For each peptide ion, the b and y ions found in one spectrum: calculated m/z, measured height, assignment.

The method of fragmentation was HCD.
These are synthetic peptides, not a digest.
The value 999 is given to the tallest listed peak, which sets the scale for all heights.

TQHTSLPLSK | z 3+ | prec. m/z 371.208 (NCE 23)
444.282 = 999 (y4), 222.644 = 742 (y4++), 555.252 = 270 (b5), 234.145 = 184 (y2), 347.229 = 125 (y3)
278.130 = 98 (b5++), 668.336 = 85 (b6), 334.672 = 71 (b6++), 441.756 = 58 (y8++), 147.113 = 54 (y1)
367.172 = 51 (b3), 505.785 = 47 (y9++), 383.198 = 42 (b7++), 468.220 = 42 (b4), 557.366 = 40 (y5)
644.398 = 31 (y6), 745.445 = 24 (y7), 279.186 = 19 (y5++)

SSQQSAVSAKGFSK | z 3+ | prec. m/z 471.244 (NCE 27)
491.272 = 999 (y10++), 555.301 = 839 (y11++), 724.399 = 523 (y7), 619.330 = 491 (y12++), 175.071 = 435 (b2)
362.703 = 295 (y7++), 412.237 = 220 (y8++), 447.756 = 204 (y9++), 662.846 = 201 (y13++), 438.235 = 170 (y4)
823.467 = 169 (y8), 981.536 = 138 (y10), 637.367 = 104 (y6), 566.330 = 100 (y5), 894.504 = 95 (y9)
234.145 = 80 (y2), 147.113 = 76 (y1), 303.130 = 47 (b3), 431.188 = 36 (b4), 589.258 = 32 (b6)
319.187 = 28 (y6++), 1109.595 = 24 (y11), 381.213 = 19 (y3), 283.668 = 18 (y5++), 518.221 = 13 (b5)
589.794 = 8 (b12++)

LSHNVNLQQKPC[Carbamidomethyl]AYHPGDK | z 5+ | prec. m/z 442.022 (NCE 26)
416.214 = 999 (y4), 522.732 = 797 (y9++), 665.337 = 446 (b6), 551.294 = 410 (b5), 208.611 = 386 (y4++)
452.225 = 268 (b4), 1044.457 = 259 (y9), 147.113 = 237 (y1), 514.589 = 231 (y13+++), 333.172 = 221 (b6++)
586.779 = 214 (y10++), 553.273 = 203 (y5), 389.714 = 187 (b7++), 787.373 = 179 (y7), 650.809 = 163 (y11++)
319.161 = 158 (y3), 947.404 = 148 (y8), 391.522 = 139 (y10+++), 714.838 = 130 (y12++), 434.208 = 130 (y11+++)
476.894 = 128 (y12+++), 338.182 = 123 (b3), 778.421 = 67 (b7), 277.140 = 56 (y5++), 201.123 = 54 (b2)
716.336 = 53 (y6), 348.824 = 44 (y9+++)

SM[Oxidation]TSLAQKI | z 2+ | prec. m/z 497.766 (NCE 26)
760.456 = 999 (y7), 235.075 = 490 (b2), 659.409 = 320 (y6), 260.197 = 310 (y2), 459.293 = 211 (y4)
336.122 = 170 (b3), 572.377 = 143 (y5), 735.334 = 102 (b7), 388.255 = 94 (y3), 432.218 = 66 (b8++)
607.276 = 65 (b6), 454.250 = 64 (y8++), 423.154 = 47 (b4), 863.429 = 46 (b8), 132.102 = 41 (y1)
536.238 = 40 (b5), 380.732 = 13 (y7++), 907.492 = 8 (y8)

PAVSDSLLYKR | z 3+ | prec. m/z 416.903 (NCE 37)
466.277 = 999 (y3), 579.361 = 915 (y4), 175.119 = 882 (y1), 169.097 = 590 (b2), 981.536 = 559 (y8)
779.477 = 384 (y6), 303.214 = 301 (y2), 894.504 = 194 (y7), 692.445 = 181 (y5), 268.166 = 178 (b3)
470.225 = 145 (b5), 355.198 = 119 (b4), 557.257 = 105 (b6), 491.272 = 64 (y8++), 290.184 = 55 (y4++)
233.642 = 47 (y3++), 390.242 = 47 (y6++), 346.726 = 27 (y5++), 447.756 = 27 (y7++)